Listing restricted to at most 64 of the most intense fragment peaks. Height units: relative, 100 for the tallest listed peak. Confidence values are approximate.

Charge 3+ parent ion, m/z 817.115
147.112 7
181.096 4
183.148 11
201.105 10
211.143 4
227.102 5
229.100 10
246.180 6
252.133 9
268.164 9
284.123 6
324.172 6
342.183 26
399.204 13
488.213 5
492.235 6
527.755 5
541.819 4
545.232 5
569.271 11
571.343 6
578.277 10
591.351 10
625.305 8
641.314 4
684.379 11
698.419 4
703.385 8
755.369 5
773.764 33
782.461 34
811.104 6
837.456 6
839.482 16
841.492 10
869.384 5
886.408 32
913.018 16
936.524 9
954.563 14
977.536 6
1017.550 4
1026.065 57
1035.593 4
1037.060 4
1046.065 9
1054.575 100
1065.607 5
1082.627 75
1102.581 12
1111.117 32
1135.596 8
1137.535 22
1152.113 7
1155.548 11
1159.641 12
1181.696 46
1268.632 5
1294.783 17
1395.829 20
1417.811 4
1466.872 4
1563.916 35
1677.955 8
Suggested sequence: MPIGPEFNPATIVGALNRPEVVK - 0.99
Explained intensity: 85%
Cleavages seen: 18 of 22
Neutral mass: 2448.323 Da
Order not shown by the fragments: G14-A15, N17-R18, P19-V21
Identified fragments:
147.112 7 y1
181.096 4 ?
183.148 11 int. PI-CO
201.105 10 a2
211.143 4 int. PI
227.102 5 int. PE
229.100 10 b2
246.180 6 y2
252.133 9 ?
268.164 9 int. PIG
284.123 6 int. GPE
324.172 6 b3-H2O
342.183 26 b3
399.204 13 b4
488.213 5 int. PEFN
492.235 6 ?
527.755 5 ?
541.819 4 y10^2
545.232 5 ?
569.271 11 ?
571.343 6 y5
578.277 10 ?
591.351 10 y11^2
625.305 8 b6
641.314 4 ?
684.379 11 ?
698.419 4 y13^2
703.385 8 y20^3
755.369 5 ?
773.764 33 ?
782.461 34 y15^2
811.104 6 precursor-H2O^3
837.456 6 ?
839.482 16 y16^2
841.492 10 y7
869.384 5 b8-NH3
886.408 32 b8
913.018 16 y17^2
936.524 9 ?
954.563 14 y8
977.536 6 y18^2
1017.550 4 y19-NH3^2
1026.065 57 y19^2
1035.593 4 ?
1037.060 4 ?
1046.065 9 y20-NH3^2
1054.575 100 y20^2
1065.607 5 y10-NH3
1082.627 75 y10
1102.581 12 b21^2
1111.117 32 y21^2
1135.596 8 ?
1137.535 22 b11-H2O
1152.113 7 b22^2
1155.548 11 b11
1159.641 12 y22^2
1181.696 46 y11
1268.632 5 b12
1294.783 17 y12
1395.829 20 y13
1417.811 4 ?
1466.872 4 y14
1563.916 35 y15
1677.955 8 y16

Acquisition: Origin (species): Arabidopsis thaliana. Enzyme: trypsin.